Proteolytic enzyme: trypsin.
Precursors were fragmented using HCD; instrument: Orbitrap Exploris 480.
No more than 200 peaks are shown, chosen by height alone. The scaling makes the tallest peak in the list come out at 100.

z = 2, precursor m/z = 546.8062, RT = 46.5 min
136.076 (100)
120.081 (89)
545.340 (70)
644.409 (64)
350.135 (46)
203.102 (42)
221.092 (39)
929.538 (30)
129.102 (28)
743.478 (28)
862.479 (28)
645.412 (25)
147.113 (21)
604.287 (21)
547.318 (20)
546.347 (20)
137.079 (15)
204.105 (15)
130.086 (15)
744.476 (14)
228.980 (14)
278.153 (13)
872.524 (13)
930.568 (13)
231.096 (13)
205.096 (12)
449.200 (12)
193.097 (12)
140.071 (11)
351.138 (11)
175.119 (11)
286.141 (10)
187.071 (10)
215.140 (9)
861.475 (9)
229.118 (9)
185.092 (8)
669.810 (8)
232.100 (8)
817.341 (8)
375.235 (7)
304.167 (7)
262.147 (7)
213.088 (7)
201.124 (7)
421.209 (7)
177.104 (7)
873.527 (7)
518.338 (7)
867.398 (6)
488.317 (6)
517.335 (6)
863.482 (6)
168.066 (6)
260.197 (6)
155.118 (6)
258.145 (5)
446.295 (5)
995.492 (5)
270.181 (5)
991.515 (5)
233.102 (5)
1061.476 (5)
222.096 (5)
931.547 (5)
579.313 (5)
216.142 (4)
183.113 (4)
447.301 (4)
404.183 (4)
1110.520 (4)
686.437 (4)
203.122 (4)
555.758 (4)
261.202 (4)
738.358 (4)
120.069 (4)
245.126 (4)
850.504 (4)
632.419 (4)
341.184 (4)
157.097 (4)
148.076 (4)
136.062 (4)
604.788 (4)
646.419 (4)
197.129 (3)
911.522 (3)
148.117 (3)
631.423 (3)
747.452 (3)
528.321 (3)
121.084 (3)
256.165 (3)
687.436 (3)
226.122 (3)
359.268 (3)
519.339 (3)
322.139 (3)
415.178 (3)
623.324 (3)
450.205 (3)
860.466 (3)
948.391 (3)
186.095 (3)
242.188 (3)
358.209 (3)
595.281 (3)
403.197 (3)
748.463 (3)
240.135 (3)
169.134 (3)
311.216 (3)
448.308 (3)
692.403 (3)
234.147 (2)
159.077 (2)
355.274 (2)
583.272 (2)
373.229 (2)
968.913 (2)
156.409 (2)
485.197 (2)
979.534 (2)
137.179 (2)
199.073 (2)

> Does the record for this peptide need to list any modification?
None to report.

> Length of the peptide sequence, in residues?
10 amino acid residues.

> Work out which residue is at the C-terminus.
Residue: arginine (R).

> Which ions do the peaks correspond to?
ion	m/z
immonium Y	136.076
y6	644.409
b3	350.135
b2	221.092
y9	929.538
y7	743.478
y6 iso1	645.412
immonium Y iso1	137.079
y7 iso1	744.476
y8	872.524
b4	449.200
a2	193.097
b3 iso1	351.138
y1	175.119
int. GEV	286.141
y3	375.235
y2	262.147
a4	421.209
y8 iso1	873.527
y4	488.317
int. VGL	270.181
b2 iso1	222.096
y2-NH3	245.126
y6 iso2	646.419
y9-H2O	911.522
y5-NH3	528.321
int. VVG	256.165
a3	322.139
b4 iso1	450.205
y3-NH3	358.209

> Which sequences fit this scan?
#1 YGEVVGLISR [99%]

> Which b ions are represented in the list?
b2, b3 and b4.

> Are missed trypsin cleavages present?
No site was missed.